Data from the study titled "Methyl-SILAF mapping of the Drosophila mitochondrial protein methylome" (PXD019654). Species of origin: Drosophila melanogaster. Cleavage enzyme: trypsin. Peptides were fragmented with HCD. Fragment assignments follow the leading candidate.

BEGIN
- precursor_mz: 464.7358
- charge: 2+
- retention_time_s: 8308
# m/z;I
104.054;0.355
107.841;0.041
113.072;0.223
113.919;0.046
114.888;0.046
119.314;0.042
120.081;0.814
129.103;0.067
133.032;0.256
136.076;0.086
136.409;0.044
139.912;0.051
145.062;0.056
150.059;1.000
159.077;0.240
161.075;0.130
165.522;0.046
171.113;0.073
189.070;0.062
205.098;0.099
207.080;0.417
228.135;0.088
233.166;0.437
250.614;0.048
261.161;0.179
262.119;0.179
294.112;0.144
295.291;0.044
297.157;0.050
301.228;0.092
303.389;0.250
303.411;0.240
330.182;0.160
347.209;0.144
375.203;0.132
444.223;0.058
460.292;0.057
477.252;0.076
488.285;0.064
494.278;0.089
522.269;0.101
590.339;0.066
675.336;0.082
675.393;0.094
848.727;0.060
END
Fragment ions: y1 +M = 150.06, y2 +G = 207.08, y3 +S = 294.11, b2 +FL = 261.16, b5 +FGG = 522.27, y2-H2O = 189.07, a2 = 233.17, a5 = 494.28, int. SG = 145.06, int. GL = 171.11, int. FG = 205.10, int. GGL = 228.14, int. FGG = 262.12, int. LFGG = 375.20, Imm-M = 104.05, Imm-F = 120.08
Top candidate: FLFGGLSGM, 99%
Formula: C44H65N9O11S | Theoretical neutral mass: 927.4524 Da | Precursor mass error: +5.0 ppm | Matched intensity: 59% | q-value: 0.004 | Source protein: Mitochondrial 2-oxoglutarate/malate carrier protein (Dmel\CG1907, Q9VAJ9) | Organism: Drosophila melanogaster | Termini: one end was not made by the enzyme | Residues whose order the peaks leave open: F1-L2, F3-G5